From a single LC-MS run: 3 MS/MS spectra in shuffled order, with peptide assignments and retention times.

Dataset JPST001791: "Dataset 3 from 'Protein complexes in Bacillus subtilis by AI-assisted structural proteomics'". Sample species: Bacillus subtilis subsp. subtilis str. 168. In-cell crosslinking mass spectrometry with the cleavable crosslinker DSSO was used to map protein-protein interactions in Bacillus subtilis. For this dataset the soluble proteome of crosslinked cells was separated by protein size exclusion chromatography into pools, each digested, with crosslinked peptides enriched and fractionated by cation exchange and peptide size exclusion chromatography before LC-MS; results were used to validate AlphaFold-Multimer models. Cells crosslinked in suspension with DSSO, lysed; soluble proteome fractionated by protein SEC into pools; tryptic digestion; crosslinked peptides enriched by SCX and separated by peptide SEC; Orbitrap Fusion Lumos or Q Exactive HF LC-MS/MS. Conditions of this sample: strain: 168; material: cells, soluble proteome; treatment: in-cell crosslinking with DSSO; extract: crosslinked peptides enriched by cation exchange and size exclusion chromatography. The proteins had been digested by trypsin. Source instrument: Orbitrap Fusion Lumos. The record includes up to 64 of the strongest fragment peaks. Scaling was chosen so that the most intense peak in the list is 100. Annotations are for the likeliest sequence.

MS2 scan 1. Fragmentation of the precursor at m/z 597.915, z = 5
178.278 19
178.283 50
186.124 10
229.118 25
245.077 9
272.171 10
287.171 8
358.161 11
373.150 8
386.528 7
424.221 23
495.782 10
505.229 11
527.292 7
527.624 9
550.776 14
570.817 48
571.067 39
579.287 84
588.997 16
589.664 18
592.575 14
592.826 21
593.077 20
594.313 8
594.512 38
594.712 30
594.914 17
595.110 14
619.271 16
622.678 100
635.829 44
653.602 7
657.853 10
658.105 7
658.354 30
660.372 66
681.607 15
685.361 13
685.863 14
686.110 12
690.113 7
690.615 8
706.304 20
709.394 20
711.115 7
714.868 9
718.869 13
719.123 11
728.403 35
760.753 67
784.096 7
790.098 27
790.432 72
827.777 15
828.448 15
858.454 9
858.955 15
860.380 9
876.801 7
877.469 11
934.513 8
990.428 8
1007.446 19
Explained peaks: [(550.776, "y11++"), (579.287, "y12++ +G"), (386.528, "y12+++"), (635.829, "y13++ +L"), (424.221, "y13+++"), (685.361, "y14++ +V"), (790.432, "y16++ +PL"), (527.292, "y16+++"), (588.997, "y18+++ +GK"), (622.678, "y19+++ +T"), (660.372, "y20+++ +I"), (709.394, "y21+++ +F"), (728.403, "y22+++ +G"), (760.753, "y23+++ +P"), (827.777, "y25+++ +NS"), (876.801, "y26+++ +F"), (229.118, "b2 +ID"), (358.161, "b3 +E"), (505.229, "b4 +F"), (619.271, "b5 +N"), (706.304, "b6 +S"), (860.380, "b8 +PG"), (1007.446, "b9 +F"), (858.454, "b16++"), (990.428, "b9-NH3"), (594.313, "prec-H2O^5"), (594.512, "prec-NH3^5"), (186.124, "int. GK"), (245.077, "int. DE"), (287.171, "int. TGK"), (527.624, "y16+++ 13C"), (594.712, "prec-NH3^5 13C"), (594.914, "prec-NH3^5 13C2"), (595.110, "prec-NH3^5 13C3"), (685.863, "y14++ 13C"), (858.955, "b16++ 13C")]
Putative peptide: IDEFNSPGFITGKPLVLGGSHGRESATAK
Assignment confidence: firm
Other possibilities: none in contention
Recorded at 41.9 min

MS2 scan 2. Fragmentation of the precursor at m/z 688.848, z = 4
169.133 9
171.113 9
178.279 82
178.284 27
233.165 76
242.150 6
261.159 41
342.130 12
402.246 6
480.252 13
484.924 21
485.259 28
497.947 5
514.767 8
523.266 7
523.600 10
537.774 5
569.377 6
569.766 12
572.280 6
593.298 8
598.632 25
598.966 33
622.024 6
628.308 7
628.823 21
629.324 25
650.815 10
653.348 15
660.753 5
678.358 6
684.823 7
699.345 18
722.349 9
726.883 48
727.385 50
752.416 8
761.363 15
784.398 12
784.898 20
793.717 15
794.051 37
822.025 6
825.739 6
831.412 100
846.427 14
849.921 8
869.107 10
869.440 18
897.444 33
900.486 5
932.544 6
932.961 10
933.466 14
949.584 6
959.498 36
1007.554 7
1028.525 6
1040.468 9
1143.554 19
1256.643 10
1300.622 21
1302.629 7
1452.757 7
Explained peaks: [(402.246, "y3 +LNR"), (653.348, "y5 +NH"), (752.416, "y6 +V"), (1028.525, "y8 +EF"), (514.767, "y8++"), (1143.554, "y9 +D"), (572.280, "y9++"), (1256.643, "y10 +L"), (628.823, "y10++"), (678.358, "y11++ +V"), (1452.757, "y12 +P"), (726.883, "y12++"), (484.924, "y12+++"), (784.398, "y13++ +D"), (523.266, "y13+++"), (897.444, "y15++ +PE"), (598.632, "y15+++"), (932.961, "y16++ +A"), (722.349, "y18+++ +HY"), (793.717, "y20+++ +VD"), (831.412, "y21+++ +L"), (869.107, "y22+++ +L"), (261.159, "b2 +FL"), (959.498, "b8"), (480.252, "b8++"), (593.298, "b10++ +PE"), (1300.622, "b11 +D"), (650.815, "b11++"), (699.345, "b12++ +P"), (233.165, "a2"), (342.130, "int. PED"), (485.259, "y12+++ 13C"), (523.600, "y13+++ 13C"), (598.966, "y15+++ 13C"), (629.324, "y10++ 13C"), (727.385, "y12++ 13C"), (784.898, "y13++ 13C"), (794.051, "y20+++ 13C"), (869.440, "y22+++ 13C"), (933.466, "y16++ 13C")]
Putative peptide: FLLVDHYAPEDPVLDEFVNHLNR
Assignment confidence: firm
Other possibilities: none in contention
Recorded at 78.6 min

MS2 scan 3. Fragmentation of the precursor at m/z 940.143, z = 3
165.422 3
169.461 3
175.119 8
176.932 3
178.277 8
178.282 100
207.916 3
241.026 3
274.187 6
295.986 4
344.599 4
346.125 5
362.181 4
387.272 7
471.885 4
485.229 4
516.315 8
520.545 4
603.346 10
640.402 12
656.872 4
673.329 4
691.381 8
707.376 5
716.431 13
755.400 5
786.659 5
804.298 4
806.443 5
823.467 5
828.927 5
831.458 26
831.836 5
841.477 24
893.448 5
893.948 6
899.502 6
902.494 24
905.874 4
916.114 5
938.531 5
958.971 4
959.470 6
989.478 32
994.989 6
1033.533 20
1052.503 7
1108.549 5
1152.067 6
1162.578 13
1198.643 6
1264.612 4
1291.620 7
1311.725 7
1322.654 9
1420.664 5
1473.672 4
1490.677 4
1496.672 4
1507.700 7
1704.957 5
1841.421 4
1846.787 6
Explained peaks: [(175.119, "y1 +R"), (274.187, "y2 +V"), (387.272, "y3 +I"), (516.315, "y4 +E"), (603.346, "y5 +S"), (716.431, "y6 +L"), (831.458, "y7 +D"), (902.494, "y8 +A"), (1033.533, "y9 +M"), (1162.578, "y10 +E"), (1291.620, "y11 +E"), (1420.664, "y12 +E"), (1507.700, "y13 +S"), (989.478, "y17++"), (640.402, "b6"), (841.477, "b8 +SN"), (938.531, "b9 +P"), (1198.643, "b11 +PY"), (1311.725, "b12 +I"), (828.927, "b15++ +SEE"), (893.448, "b16++ +E"), (958.971, "b17++ +M"), (1108.549, "b20++ +ADL"), (1152.067, "b21++ +S"), (1322.654, "b24++ +EIV"), (1490.677, "y13-NH3"), (823.467, "b8-H2O"), (755.400, "b14-H2O++"), (1264.612, "b23-NH3++"), (346.125, "int. SEE"), (893.948, "b16++ 13C"), (959.470, "b17++ 13C")]
Putative peptide: KADIIVSNPPYISEEEMADLSEIVR
Assignment confidence: firm
Other possibilities: none in contention
Recorded at 79.2 min